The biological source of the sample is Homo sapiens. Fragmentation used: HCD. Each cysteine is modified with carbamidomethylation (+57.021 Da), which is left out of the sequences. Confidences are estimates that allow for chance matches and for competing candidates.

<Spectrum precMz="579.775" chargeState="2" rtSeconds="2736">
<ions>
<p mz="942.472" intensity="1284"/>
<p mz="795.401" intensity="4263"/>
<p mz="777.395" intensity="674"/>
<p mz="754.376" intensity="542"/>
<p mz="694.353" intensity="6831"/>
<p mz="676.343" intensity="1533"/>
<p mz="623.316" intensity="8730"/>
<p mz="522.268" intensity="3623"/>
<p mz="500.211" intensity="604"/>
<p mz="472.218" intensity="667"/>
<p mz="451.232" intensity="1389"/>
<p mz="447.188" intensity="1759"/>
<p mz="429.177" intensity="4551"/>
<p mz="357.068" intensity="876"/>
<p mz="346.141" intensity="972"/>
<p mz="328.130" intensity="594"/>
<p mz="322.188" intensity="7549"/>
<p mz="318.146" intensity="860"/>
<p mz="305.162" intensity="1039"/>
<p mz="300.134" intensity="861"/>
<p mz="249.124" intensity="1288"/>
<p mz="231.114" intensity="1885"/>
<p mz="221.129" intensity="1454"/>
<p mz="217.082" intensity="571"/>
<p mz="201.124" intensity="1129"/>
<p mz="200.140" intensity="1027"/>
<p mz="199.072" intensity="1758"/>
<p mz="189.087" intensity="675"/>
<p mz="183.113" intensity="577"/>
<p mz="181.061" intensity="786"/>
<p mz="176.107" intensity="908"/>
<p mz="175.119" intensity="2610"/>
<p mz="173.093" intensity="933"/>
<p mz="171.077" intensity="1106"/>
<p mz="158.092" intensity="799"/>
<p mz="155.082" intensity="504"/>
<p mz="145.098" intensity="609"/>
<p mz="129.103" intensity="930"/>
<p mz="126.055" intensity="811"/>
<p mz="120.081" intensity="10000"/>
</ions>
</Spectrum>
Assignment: ESFTATAEFR
P(correct): 99%
Other candidates: none
Theoretical neutral mass: 1157.5353 Da
Backbone bonds with an ion: 8 of 9
Stretches of unproven order: E1-S2
Explained peaks:
| m/z | ion |
|---|---|
| 120.081 | Imm-F |
| 145.098 | internal TA-CO |
| 155.082 | internal TA-H2O |
| 158.092 | y1-NH3 |
| 173.093 | internal TA |
| 175.119 | y1 |
| 189.087 | a2 |
| 199.072 | b2-H2O |
| 217.082 | b2 |
| 221.129 | internal FT-CO |
| 231.114 | internal FT-H2O |
| 249.124 | internal FT |
| 305.162 | y2-NH3 |
| 322.188 | y2 |
| 346.141 | b3-H2O |
| 447.188 | b4-H2O |
| 451.232 | y3 |
| 522.268 | y4 |
| 623.316 | y5 |
| 676.343 | y6-H2O |
| 694.353 | y6 |
| 777.395 | y7-H2O |
| 795.401 | y7 |
| 942.472 | y8 |